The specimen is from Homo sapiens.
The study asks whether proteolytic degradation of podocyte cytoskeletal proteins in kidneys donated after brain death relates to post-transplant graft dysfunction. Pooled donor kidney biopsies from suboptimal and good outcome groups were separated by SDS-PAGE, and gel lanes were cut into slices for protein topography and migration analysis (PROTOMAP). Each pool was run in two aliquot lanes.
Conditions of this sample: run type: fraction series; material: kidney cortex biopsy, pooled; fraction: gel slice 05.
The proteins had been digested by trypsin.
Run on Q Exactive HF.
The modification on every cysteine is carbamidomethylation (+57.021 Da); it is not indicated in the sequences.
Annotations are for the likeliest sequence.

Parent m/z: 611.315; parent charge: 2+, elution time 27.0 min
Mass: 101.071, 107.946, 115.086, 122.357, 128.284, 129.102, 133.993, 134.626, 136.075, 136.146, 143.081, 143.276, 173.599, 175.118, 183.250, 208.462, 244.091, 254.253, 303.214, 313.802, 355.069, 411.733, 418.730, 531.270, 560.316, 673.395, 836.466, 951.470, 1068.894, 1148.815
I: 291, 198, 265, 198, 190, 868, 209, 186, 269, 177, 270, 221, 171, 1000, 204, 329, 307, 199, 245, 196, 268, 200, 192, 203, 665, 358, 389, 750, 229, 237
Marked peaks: 175.118 y1 | 303.214 y2 | 560.316 y4 | 673.395 y5 | 836.466 y6 | 418.730 y6++ | 143.081 b2 | 531.270 y8-H2O++ | 115.086 a2 | 244.091 internal-QD | 101.071 imm Q | 136.075 imm Y
Shortlist:
#1 AAQDYLQEKR - firm
Mods: none | Share of listed intensity explained: 47% | Source protein: HEAT repeat-containing protein 5B (HEATR5B, Q9P2D3) | Position in protein: 1671-1680 | Measured neutral mass: 1220.615 Da